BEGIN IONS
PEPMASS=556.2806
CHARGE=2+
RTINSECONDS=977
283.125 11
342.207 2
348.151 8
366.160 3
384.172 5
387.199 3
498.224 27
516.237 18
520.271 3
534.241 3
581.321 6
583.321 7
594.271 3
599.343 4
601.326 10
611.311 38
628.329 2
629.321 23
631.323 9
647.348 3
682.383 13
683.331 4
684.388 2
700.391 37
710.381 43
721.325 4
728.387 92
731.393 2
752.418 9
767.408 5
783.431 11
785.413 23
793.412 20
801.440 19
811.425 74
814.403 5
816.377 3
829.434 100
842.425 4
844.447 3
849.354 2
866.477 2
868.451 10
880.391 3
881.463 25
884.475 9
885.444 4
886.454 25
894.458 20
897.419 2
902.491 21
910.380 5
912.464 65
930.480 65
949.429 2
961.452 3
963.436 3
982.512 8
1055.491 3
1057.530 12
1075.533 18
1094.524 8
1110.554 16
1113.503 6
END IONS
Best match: ETERIVTTY (99%)
Mods: none | Cleavages seen: 8 of 8 | Protein match: Dynamin-2 (DNM2, P50570) | Location: 455-463 | Observed mass: 1110.547 Da | Stretches of unproven order: none
Interpreted peaks: 283.125 y2, 366.160 y3-18, 384.172 y3, 387.199 int TER, 498.224 b4-18, 516.237 b4, 601.326 a5, 611.311 b5-18, 629.321 b5, 700.391 a6, 710.381 b6-18, 728.387 b6, 752.418 y6, 801.440 a7, 811.425 b7-18, 829.434 b7, 881.463 y7, 902.491 a8, 912.464 b8-18, 930.480 b8, 982.512 y8

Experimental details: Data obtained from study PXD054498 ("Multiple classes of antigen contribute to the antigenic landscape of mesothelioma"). Sample origin: Homo sapiens. Experimental condition: material: pleural effusion cells; clinical group: epithelioid malignant pleural mesothelioma; extract: HLA class I peptides (W6/32 immunoprecipitation). These peptides were analyzed without prior protease digestion. Data were collected on Bruker Daltonics timsTOF series.